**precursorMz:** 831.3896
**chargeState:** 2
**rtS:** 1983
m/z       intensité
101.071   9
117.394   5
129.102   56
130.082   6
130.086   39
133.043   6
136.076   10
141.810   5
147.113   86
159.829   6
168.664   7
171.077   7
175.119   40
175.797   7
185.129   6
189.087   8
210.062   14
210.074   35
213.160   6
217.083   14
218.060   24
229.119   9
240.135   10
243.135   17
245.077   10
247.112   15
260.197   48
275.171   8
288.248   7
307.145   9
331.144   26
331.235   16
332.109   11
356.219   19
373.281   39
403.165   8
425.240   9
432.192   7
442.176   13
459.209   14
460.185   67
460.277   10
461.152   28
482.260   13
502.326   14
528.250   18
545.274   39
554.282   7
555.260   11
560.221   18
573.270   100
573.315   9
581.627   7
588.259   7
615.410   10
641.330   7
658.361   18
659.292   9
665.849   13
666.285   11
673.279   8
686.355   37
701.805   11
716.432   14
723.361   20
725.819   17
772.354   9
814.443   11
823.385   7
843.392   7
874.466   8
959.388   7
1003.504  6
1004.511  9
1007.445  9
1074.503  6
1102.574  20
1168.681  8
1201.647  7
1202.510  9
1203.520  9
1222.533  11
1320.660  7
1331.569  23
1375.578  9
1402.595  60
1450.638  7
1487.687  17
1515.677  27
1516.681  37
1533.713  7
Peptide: TDDEVVEREEEAIK
Match probability: 90%
Theoretical neutral mass: 1660.7792 Da
Explained intensity: 41%
Fragment matches: 147.11: y1; 260.20: y2; 331.24: y3; 460.28: y4; 874.47: y7; 1003.50: y8; 1102.57: y9; 1201.65: y10; 665.85: y11(2+); 723.36: y12(2+); 217.08: b2; 332.11: b3; 461.15: b4; 560.22: b5; 659.29: b6; 1202.51: b10; 1331.57: b11; 666.29: b11(2+); 1402.60: b12; 701.81: b12(2+); 1515.68: b13; 129.10: y1-H2O; 130.09: y1-NH3; 772.35: y13-NH3(2+); 189.09: a2; 1487.69: a13; 1203.52: b10 isotope; 1516.68: b13 isotope

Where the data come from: Cleaved with trypsin. Data were collected on Q Exactive HF.